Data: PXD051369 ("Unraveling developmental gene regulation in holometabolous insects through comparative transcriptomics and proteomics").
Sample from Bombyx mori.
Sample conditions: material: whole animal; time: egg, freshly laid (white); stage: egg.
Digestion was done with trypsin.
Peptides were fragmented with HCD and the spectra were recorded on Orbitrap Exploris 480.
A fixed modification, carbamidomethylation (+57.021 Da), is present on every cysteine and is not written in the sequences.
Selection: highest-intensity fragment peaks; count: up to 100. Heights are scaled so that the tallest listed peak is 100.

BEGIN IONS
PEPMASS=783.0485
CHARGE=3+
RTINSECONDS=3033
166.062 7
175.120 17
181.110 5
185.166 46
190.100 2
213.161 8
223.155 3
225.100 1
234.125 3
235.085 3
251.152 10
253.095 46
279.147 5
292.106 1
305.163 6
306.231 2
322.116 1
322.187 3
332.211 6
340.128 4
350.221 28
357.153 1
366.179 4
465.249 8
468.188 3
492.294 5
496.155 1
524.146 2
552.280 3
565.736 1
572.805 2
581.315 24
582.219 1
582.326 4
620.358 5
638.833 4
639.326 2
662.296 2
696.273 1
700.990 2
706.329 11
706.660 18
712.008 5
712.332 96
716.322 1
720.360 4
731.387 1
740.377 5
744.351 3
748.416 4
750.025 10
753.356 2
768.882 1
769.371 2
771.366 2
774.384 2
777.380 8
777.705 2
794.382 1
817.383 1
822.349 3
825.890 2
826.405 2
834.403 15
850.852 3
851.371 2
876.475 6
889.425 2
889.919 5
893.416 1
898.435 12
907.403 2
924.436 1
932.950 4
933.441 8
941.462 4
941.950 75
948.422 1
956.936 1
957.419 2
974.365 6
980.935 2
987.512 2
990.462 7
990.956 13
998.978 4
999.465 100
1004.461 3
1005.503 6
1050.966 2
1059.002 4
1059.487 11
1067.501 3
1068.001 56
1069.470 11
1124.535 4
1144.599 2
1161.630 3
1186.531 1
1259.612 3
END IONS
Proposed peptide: VIHDSQNNYDREQQQGLFR, 99%
Formula: C99H151N33O34 | Share of listed intensity explained: 82% | From protein: Vitellogenin (VG, Q27309) | Species: Bombyx mori | Precursor neutral mass: 2346.124 Da | Residues whose order the peaks leave open: R11-E12
Explained peaks:
* 175.120 = y(1)
* 185.166 = a(2)
* 213.161 = b(2)
* 223.155 = IH-CO internal
* 225.100 = HD-CO internal
* 251.152 = IH internal
* 253.095 = HD internal
* 305.163 = y(2)-NH3
* 322.116 = HDS-H2O internal
* 322.187 = y(2)
* 332.211 = b(3)-H2O
* 340.128 = HDS internal
* 350.221 = b(3)
* 357.153 = QNN internal
* 366.179 = IHD internal
* 465.249 = b(4)
* 468.188 = HDSQ internal
* 492.294 = y(4)
* 552.280 = b(5)
* 572.805 = y(9)-NH3²⁺
* 581.315 = y(9)²⁺
* 620.358 = y(5)
* 638.833 = y(10)²⁺
* 712.332 = y(17)³⁺
* 720.360 = y(11)²⁺
* 731.387 = y(6)-NH3
* 748.416 = y(6)
* 750.025 = y(18)³⁺
* 777.380 = y(12)²⁺
* 794.382 = b(7)
* 825.890 = y(13)-NH3²⁺
* 834.403 = y(13)²⁺
* 876.475 = y(7)
* 889.425 = y(14)-H2O²⁺
* 889.919 = y(14)-NH3²⁺
* 898.435 = y(14)²⁺
* 932.950 = y(15)-H2O²⁺
* 933.441 = y(15)-NH3²⁺
* 941.950 = y(15)²⁺
* 948.422 = b(16)-NH3²⁺
* 956.936 = b(16)²⁺
* 987.512 = y(8)-H2O
* 990.462 = y(16)-H2O²⁺
* 990.956 = y(16)-NH3²⁺
* 999.465 = y(16)²⁺
* 1059.487 = y(17)-NH3²⁺
* 1068.001 = y(17)²⁺
* 1124.535 = y(18)²⁺
* 1144.599 = y(9)-NH3
* 1161.630 = y(9)
* 1186.531 = b(10)
* 1259.612 = y(10)-NH3